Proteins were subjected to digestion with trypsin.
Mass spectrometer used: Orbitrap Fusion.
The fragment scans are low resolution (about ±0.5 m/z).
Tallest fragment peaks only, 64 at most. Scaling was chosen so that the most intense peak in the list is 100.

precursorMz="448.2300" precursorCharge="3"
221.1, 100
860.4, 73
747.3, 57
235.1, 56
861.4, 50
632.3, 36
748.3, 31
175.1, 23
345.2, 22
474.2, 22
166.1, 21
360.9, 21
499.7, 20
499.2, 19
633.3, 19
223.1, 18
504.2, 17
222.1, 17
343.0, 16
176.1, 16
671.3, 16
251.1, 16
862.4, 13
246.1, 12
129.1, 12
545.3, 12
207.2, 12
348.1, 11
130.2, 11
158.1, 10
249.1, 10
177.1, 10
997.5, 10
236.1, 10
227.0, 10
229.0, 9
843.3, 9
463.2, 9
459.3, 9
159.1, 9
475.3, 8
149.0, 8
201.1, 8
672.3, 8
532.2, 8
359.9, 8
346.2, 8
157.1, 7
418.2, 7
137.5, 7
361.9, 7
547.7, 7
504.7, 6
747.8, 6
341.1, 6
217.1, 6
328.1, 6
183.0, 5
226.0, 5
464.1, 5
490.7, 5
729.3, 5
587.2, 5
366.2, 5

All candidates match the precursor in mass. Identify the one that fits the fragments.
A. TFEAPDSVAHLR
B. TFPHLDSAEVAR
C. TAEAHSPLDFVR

B, that is, TFPHLDSAEVAR.

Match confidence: 99%
Annotated peaks: 157.1 [y1-H2O] | 158.1 [y1-NH3] | 175.1 [y1] | 221.1 [a2] | 246.1 [y2] | 249.1 [b2] | 345.2 [y3] | 346.2 [b3] | 474.2 [y4] | 475.3 [y4 isotope] | 499.2 [y9++] | 545.3 [y5] | 547.7 [y10++] | 632.3 [y6] | 633.3 [y6 isotope] | 729.3 [y7-H2O] | 747.3 [y7] | 860.4 [y8] | 861.4 [y8 isotope] | 997.5 [y9]